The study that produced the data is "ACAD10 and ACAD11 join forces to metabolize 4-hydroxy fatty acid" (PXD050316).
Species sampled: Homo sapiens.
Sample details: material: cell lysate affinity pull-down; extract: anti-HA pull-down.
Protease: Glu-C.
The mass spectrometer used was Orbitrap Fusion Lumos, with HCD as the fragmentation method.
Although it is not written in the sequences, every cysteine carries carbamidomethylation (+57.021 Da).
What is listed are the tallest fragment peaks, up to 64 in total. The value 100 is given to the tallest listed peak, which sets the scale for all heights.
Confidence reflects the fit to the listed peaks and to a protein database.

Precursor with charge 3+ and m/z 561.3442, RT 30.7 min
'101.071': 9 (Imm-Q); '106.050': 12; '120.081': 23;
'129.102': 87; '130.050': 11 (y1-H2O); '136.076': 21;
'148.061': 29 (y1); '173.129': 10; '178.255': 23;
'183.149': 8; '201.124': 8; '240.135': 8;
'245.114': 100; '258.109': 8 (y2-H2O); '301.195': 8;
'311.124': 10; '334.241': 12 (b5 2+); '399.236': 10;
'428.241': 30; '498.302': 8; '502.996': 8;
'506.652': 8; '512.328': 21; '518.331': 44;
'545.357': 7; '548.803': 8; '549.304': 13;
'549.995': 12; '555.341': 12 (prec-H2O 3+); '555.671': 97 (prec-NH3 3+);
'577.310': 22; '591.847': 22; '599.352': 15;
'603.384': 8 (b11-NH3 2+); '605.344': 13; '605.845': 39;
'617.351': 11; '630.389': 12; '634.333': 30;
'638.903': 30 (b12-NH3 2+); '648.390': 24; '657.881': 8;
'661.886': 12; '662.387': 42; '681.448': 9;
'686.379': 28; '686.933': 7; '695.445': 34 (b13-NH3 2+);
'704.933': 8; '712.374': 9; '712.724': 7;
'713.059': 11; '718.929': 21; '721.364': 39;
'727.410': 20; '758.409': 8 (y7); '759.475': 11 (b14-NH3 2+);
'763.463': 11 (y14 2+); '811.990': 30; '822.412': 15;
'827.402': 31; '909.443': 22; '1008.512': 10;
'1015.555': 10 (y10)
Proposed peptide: RLKIRGSLARAALQE (prob. 0.90)
Formula: C72H132N26O20
Share of listed intensity explained: 22%
Protein: Small ribosomal subunit protein eS25 (RPS25, P62851)
Protein positions: 76-90